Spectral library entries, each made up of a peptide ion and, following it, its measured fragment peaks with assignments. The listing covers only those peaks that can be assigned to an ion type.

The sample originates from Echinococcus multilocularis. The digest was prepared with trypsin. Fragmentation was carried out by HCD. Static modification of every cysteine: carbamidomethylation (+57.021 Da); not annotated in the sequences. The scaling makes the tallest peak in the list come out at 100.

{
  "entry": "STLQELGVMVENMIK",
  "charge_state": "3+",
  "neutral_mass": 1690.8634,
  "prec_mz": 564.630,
  "productMz": [129.1023,130.0865,147.1130,161.0918,171.0765,189.0867,201.1234,203.1217,215.1385,226.0821,229.1174,231.1163,240.0959,242.1498,244.0941,246.0897,258.1091,260.1979,284.1603,300.1541,343.1611,357.1212,359.1752,371.1924,375.1319,391.2353,474.2005,505.2823,541.2656,559.2745,616.3059,634.3237,711.3631,729.3758,733.3915,828.4349,864.4319,963.4902,1020.5108],
  "h": [43.92,20.46,40.45,13.62,12.71,19.25,12.43,63.82,14.16,9.25,10.86,21.68,7.56,27.73,30.57,14.50,24.87,27.49,19.85,7.58,48.58,12.59,7.92,22.56,38.38,9.99,33.15,33.96,7.72,22.68,22.90,96.34,13.01,15.21,100.00,8.78,77.10,9.66,11.94],
  "label": ["y1-H2O","y1-NH3","y1","a2","b2-H2O","b2","internal VE-CO","internal VM-CO","internal TL","internal EN-H2O","internal VE","internal VM","internal QE-H2O","internal LQ","internal EN","internal NM","internal QE","y2","b3-H2O","internal ELG","internal VEN","internal ENM-H2O","internal NMI","internal LQE","internal ENM","y3","internal MVEN","y4","b5-H2O","b5","y5-H2O","y5","b7-H2O","b7","y6","b8","y7","y8","y9"]
}
Confidence: 0.99